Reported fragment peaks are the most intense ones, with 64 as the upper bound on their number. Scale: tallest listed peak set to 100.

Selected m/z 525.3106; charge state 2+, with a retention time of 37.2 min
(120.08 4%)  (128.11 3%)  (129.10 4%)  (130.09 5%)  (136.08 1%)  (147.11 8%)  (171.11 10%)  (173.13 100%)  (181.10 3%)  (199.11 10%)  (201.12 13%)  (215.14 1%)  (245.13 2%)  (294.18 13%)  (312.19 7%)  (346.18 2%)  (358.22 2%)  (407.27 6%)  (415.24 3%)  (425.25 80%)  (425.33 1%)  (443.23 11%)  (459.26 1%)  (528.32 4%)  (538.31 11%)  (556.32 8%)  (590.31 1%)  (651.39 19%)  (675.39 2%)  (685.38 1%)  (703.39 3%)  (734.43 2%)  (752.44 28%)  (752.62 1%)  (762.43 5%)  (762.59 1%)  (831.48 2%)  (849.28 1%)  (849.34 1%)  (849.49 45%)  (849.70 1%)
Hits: {"SIPTLMLFK": 0.99}
PTMs: none; Calculated monoisotopic mass: 1048.5991 Da; Error: +7.2 ppm; Share of listed intensity explained: 94%; Cleavages seen: 7 of 8; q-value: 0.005; Source protein: Thioredoxin (SAMN05444581_108173, A0A1I3ZUY5); Measured neutral mass: 1048.607 Da
Peak annotations: immonium F = 120.08, y1-H2O = 129.10, y1-NH3 = 130.09, y1 = 147.11, int(PT-CO) = 171.11, a2 = 173.13, int(PT-H2O) = 181.10, int(PT) = 199.11, b2 = 201.12, int(TL) = 215.14, int(LM) = 245.13, y2 = 294.18, int(IPT) = 312.19, int(TLM) = 346.18, int(LML) = 358.22, y3 = 407.27, y7++ = 425.25, int(PTLM) = 443.23, int(TLML) = 459.26, y4 = 538.31, int(PTLML) = 556.32, y5 = 651.39, int(PTLMLF) = 703.39, y6-H2O = 734.43, y6 = 752.44, y7-H2O = 831.48, y7 = 849.49

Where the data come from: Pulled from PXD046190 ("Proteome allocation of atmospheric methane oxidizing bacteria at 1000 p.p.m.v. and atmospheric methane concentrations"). Species listed for the study: Methylocystis rosea SV97 and Methylocapsa palsarum. The sample: strain: MG08; material: cells from filter culture. Cleaved with trypsin. These are HCD spectra acquired on Orbitrap Exploris 480.